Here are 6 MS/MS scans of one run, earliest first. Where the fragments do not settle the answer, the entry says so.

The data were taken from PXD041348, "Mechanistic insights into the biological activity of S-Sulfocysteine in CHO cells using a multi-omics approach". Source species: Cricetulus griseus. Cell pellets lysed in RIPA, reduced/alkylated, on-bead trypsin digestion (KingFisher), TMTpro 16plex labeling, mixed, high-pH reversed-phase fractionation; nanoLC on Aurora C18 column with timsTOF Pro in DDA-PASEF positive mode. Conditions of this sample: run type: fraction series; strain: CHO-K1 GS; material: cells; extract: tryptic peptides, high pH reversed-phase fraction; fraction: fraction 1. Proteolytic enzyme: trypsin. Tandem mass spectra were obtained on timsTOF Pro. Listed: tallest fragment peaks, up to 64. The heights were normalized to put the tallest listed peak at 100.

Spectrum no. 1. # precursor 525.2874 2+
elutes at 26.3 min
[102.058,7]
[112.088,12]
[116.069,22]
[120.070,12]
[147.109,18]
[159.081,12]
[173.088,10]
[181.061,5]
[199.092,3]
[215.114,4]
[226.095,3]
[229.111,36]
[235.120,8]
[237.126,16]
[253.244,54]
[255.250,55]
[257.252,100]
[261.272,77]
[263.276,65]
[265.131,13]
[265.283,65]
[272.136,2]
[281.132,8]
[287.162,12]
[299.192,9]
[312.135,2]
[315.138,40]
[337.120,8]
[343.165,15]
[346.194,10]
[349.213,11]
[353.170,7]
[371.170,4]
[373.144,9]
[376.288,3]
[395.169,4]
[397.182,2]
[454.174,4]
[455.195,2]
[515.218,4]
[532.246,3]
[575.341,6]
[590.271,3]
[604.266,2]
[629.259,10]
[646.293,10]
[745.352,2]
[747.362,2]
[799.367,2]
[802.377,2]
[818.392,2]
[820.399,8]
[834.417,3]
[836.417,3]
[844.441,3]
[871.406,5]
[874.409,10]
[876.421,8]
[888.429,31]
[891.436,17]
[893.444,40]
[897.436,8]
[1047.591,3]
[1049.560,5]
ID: (+304.21)-VGGGEGGGR (90%)
Modified residues: a TMTpro tag on the N-terminus | Precursor neutral mass: 1048.560 Da | Order taken from the database: E5-R9
Peak identities:
ion	m/z
y(6)	532.246
y(8) +GG	646.293
b(4)	575.341
y(2)-NH3	215.114
y(3)-NH3	272.136
y(5)-H2O++	229.111
y(6)-NH3	515.218
y(8)-NH3	629.259
y(8)-NH3++	315.138
a(1)	376.288
parent	1049.560
imm R-NH3	112.088

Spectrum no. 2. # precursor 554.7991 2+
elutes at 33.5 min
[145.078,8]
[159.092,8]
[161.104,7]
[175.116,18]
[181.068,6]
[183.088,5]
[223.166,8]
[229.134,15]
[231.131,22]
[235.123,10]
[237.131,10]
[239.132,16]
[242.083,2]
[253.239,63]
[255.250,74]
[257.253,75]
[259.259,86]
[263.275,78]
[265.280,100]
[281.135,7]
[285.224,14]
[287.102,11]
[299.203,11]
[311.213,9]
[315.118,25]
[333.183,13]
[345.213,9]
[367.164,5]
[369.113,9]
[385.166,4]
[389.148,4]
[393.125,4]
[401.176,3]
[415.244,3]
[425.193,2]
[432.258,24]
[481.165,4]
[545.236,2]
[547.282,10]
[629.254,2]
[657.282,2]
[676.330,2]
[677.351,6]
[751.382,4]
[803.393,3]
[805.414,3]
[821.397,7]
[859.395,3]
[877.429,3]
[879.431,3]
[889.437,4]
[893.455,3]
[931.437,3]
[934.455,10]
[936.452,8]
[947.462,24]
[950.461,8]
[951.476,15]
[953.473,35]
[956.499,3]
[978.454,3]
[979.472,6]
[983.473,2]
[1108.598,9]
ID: (+304.21)-QEDSGLR (90%)
Modified residues: a TMTpro tag on the N-terminus | Precursor neutral mass: 1107.584 Da | Order taken from the database: S4-G5
Peak identities:
ion	m/z
y(1) +R	175.116
y(4) +SGL	432.258
y(5) +D	547.282
y(6) +E	676.330
b(3) +(+304.21)-QED	677.351
b(5) +SG	821.397
b(5)-H2O	803.393
parent	1108.598

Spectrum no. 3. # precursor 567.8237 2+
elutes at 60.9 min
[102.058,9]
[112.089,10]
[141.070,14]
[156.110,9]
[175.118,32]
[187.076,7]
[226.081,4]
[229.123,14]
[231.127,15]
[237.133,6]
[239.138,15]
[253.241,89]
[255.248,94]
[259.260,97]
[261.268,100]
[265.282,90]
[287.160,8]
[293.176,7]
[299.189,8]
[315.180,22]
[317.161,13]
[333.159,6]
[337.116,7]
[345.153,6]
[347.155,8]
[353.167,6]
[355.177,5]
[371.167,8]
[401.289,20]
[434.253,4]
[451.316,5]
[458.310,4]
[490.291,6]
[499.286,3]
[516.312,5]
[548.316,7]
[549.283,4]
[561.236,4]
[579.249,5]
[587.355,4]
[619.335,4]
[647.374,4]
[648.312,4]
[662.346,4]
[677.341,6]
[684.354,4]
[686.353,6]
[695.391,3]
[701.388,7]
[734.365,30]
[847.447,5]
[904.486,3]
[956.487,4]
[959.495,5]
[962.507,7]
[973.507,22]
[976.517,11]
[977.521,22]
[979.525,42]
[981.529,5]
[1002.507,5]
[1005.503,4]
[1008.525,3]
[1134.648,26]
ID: (+304.21)-ENADIIR (90%)
Modified residues: a TMTpro tag on the N-terminus | Precursor neutral mass: 1133.633 Da | Order taken from the database: none
Peak identities:
ion	m/z
y(1) +R	175.118
y(3) +II	401.289
y(4) +D	516.312
y(5) +A	587.355
y(6) +N	701.388
b(1) +(+304.21)-E	434.253
b(3) +NA	619.335
b(4) +D	734.365
b(5) +I	847.447
y(4)-NH3	499.286
y(6)-NH3	684.354

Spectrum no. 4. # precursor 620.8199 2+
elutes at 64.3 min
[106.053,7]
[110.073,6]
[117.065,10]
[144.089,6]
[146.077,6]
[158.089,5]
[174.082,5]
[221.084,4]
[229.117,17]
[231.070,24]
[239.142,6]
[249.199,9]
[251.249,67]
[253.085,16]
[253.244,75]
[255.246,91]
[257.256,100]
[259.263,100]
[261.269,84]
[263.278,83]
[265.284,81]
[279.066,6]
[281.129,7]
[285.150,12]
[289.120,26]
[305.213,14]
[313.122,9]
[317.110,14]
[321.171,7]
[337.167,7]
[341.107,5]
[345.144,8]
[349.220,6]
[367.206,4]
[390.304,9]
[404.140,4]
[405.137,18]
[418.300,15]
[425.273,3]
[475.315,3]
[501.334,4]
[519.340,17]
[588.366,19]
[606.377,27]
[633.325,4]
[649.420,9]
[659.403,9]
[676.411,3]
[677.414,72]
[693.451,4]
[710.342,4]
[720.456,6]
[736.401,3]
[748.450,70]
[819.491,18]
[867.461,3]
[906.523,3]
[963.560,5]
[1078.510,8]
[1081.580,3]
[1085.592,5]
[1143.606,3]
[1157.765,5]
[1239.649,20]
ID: (+304.21)-ITSAAASGGDS (99%)
Modified residues: a TMTpro tag on the N-terminus | Precursor neutral mass: 1239.625 Da | Order taken from the database: G8-S11
Peak identities:
ion	m/z
b(1) +(+304.21)-I	418.300
b(2) +T	519.340
b(3) +S	606.377
b(4) +A	677.414
b(5) +A	748.450
b(6) +A	819.491
b(7) +S	906.523
y(4)-H2O	317.110
y(5)-H2O	404.140
b(2)-H2O	501.334
b(3)-H2O	588.366
b(4)-H2O	659.403
a(1)	390.304
a(4)	649.420
a(5)	720.456
intact tag	305.213

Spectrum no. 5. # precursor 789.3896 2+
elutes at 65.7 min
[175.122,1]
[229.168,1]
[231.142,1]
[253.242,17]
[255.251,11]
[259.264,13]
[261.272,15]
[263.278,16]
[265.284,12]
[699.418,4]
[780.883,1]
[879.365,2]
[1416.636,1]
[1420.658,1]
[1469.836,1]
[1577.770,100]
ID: (+304.21)-DDDNDLVASGPR (60%) / anything else (40%)
Precursor neutral mass: 1576.765 Da
Peak identities:
ion	m/z
y(1) +R	175.122
y(7)	699.418
b(5)	879.365
parent-NH3++	780.883
parent	1577.770

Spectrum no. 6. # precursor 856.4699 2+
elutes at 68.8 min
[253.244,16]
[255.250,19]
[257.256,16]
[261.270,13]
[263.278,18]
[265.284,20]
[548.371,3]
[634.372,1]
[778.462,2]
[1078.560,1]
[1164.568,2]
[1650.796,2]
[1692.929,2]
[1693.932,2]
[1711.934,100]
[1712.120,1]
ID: (+304.21)-SLEQGDETPK(+304.21) (90%)
Modified residues: a TMTpro tag on the N-terminus and a TMTpro tag on K10 | Precursor neutral mass: 1710.925 Da | Order taken from the database: S1-E3, Q4-D6, E7-T8, P9-K10
Peak identities:
ion	m/z
y(2) +PK(+304.21)	548.371
y(4) +ET	778.462
y(7) +QGD	1078.560
b(3) +(+304.21)-SLE	634.372
b(8)	1164.568
parent	1711.934